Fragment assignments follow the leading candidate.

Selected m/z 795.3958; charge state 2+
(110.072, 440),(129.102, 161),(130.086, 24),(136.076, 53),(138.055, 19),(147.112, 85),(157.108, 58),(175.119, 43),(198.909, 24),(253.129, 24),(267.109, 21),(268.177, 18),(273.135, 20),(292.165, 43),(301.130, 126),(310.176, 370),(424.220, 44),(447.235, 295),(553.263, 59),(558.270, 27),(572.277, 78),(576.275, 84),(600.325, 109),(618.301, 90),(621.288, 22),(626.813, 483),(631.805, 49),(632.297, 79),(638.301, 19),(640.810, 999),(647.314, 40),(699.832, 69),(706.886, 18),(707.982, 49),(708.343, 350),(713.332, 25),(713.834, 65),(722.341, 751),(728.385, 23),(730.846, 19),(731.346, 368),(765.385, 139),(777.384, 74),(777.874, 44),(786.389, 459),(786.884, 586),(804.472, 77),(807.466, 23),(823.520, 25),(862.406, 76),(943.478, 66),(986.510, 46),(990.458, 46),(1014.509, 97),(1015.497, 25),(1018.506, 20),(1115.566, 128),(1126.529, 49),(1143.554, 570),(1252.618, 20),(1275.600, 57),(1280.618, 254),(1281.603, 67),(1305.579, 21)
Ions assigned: {"147.112": "y1 +K", "310.176": "y2 +Y", "447.235": "y3 +H", "576.275": "y4 +E", "647.314": "y5 +A", "862.406": "y8 +SGA", "990.458": "y9 +Q", "1305.579": "y11 +WE", "600.325": "b4", "728.385": "b5 +Q", "943.478": "b8 +SGA", "1014.509": "b9 +A", "1143.554": "b10 +E", "572.277": "b10++", "1280.618": "b11 +H", "640.810": "b11++", "722.341": "b12++ +Y", "129.102": "y1-H2O", "130.086": "y1-NH3", "292.165": "y2-H2O", "558.270": "y4-H2O", "708.343": "y12-H2O++", "268.177": "b2-NH3", "1126.529": "b10-NH3", "631.805": "b11-H2O++", "632.297": "b11-NH3++", "713.332": "b12-H2O++", "713.834": "b12-NH3++", "986.510": "a9", "1252.618": "a11", "786.389": "prec-H2O++", "786.884": "prec-NH3++", "267.109": "EH internal", "273.135": "HY-CO internal", "301.130": "HY internal", "110.072": "imm(H)", "136.076": "imm(Y)"}
Leading candidate: RKWEQSGAAEHYK
Reliability: 99%
Chemical formula: C70H104N22O21
Calculated mass: 1588.7746 Da
Mass error: +1.5 ppm
Cleavages seen: 8 of 12
Organism: Mus musculus
Measured neutral mass: 1588.777 Da
Residues the ladder does not order: R1-K2, W3-E4, S6-A8

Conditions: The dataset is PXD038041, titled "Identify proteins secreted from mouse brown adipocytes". The sample is from Mus musculus. Serum-free conditioned medium (24 h) concentrated with 3-kDa filter; 10 µg SDS-PAGE, <40 kDa region cut into ten bands, in-gel trypsin digestion; nanoLC-MS/MS on Q Exactive, data-dependent top-15. Sample conditions: strain: immortalized brown preadipocytes; material: conditioned medium of differentiated brown adipocytes; medium: serum-free medium, 24 h; extract: 3-kDa concentrated secreted proteins, in-gel tryptic digest. Cleaved with trypsin. Acquired on Q Exactive.